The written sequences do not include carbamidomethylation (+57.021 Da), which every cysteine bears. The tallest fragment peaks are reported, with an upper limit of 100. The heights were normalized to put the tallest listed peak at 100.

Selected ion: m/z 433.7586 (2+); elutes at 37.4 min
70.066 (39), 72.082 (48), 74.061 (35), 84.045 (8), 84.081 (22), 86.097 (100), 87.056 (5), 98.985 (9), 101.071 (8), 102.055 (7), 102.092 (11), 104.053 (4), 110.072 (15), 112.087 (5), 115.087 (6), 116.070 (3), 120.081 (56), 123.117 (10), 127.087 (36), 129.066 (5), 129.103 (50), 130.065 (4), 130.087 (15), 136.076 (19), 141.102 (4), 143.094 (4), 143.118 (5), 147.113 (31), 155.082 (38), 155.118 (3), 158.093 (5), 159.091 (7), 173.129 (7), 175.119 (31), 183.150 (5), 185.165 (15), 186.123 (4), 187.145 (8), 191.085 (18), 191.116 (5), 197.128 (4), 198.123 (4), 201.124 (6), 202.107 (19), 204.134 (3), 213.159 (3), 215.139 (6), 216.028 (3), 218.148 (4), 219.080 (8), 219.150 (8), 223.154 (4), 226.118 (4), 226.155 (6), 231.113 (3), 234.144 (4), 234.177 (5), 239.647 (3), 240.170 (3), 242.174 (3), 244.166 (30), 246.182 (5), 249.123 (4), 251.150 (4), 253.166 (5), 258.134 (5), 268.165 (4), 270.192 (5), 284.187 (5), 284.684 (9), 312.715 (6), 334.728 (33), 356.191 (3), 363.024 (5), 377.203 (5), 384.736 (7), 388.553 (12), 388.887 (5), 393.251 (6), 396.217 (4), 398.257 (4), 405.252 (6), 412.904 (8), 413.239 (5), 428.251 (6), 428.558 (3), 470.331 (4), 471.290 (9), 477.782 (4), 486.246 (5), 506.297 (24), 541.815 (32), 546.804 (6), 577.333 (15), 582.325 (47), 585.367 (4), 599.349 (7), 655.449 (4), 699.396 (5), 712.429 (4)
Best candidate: GPLQGGLPK (99%)
Modifications: none
Formula: C39H67N11O11
Monoisotopic mass: 865.5022 Da
Precursor mass error: +0.6 ppm
Explained intensity: 40%
Backbone bonds with an ion: 6 of 8
Taxon: Ectocarpus siliculosus
Observed mass: 865.503 Da
Residues the ladder does not order: G5-L7
Identified fragments: y1 (147.11); y2 (244.17); y5 (471.29); y6 (599.35); y7 (712.43); y8 2+ (405.25); b2 (155.08); b3 (268.17); b4 (396.22); y1-H2O (129.10); y1-NH3 (130.09); y2-H2O (226.16); y6-NH3 (582.33); a2 (127.09); a3 (240.17); internal LQGG (356.19); imm(P) (70.07); imm(Q-NH3) (84.05); imm(K-NH3) (84.08); imm(L/I) (86.10); imm(Q) (101.07)

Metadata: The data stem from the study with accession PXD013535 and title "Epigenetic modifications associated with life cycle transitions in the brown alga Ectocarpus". The sample was prepared from Ectocarpus siliculosus. Sample details: strain: Ec32; material: histones from isolated nuclei; extract: acid-extracted histones, SDS-PAGE gel band, protease digest. Proteins were cut into peptides with trypsin. Run on Q Exactive HF-X, fragmented with HCD.